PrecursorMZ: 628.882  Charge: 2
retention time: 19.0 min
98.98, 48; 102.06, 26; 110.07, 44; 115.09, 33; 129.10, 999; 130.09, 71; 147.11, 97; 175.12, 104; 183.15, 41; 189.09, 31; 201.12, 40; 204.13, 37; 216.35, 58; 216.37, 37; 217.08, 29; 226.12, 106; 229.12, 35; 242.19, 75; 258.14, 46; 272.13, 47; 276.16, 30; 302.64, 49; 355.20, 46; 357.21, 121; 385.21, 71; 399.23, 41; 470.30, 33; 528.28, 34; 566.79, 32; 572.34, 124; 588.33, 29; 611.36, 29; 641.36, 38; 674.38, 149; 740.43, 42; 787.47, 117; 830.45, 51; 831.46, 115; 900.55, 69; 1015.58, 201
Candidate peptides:
#1 IKDILGNKVEK, probability 99%
Modifications: none | Monoisotopic mass: 1255.7500 Da | Matched intensity: 64% | From protein: Heat shock protein 90 (EmuJ_000008700, A0A087VWA8) | Residues: 55-65 | Protein's organism: Echinococcus multilocularis | Observed mass: 1255.749 Da | Order not fixed by the main ion series: G6-V9
Peak annotations:
imm E: 102.06
y(1)-H2O: 129.10
y(1)-NH3: 130.09
y(1): 147.11
b(2): 242.19
y(2)-H2O: 258.14
y(2): 276.16
b(3): 357.21
int(GNKV): 399.23
b(4): 470.30
y(10)++: 572.34
y(6): 674.38
y(7): 787.47
y(8): 900.55
y(9): 1015.58

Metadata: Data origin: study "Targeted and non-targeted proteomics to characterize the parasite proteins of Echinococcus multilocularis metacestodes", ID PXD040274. The sample is from Echinococcus multilocularis. The sample: material: metacestode vesicle tissue; method: nanoLC C18, Q Exactive, data-dependent label-free. Digestion protease: trypsin. Fragmentation mode: HCD.